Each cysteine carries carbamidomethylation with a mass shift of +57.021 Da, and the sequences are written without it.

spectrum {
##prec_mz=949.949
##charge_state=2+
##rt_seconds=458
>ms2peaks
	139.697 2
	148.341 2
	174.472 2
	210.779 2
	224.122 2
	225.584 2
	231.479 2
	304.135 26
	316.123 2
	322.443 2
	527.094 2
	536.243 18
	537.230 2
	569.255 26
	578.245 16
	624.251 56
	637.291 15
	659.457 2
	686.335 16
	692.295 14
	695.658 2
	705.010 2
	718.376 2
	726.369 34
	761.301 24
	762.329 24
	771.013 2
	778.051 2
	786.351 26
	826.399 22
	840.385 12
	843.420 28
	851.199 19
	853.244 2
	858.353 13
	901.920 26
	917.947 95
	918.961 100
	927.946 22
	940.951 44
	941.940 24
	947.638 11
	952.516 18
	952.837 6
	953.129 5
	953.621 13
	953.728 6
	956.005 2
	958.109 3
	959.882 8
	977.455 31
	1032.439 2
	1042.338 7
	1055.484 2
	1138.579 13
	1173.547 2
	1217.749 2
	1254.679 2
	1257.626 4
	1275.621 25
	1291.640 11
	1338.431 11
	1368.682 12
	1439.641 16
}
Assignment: THM(ox)THHPISDHEATLR [0.60]; or something else [0.40]
Peak labels:
b10-H2O^2	578.245
b5	624.251
y6	726.369
b6	761.301
b7	858.353
y11-H2O	1257.626
y11	1275.621

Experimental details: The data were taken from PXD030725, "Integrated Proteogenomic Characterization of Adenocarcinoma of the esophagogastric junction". The sample material stems from Homo sapiens. Tissue ground under liquid nitrogen, lysed, TCA precipitated, trypsin digested; phosphopeptides enriched by IMAC; nanoElute reversed-phase gradient, timsTOF Pro in PASEF mode. Digestion: trypsin.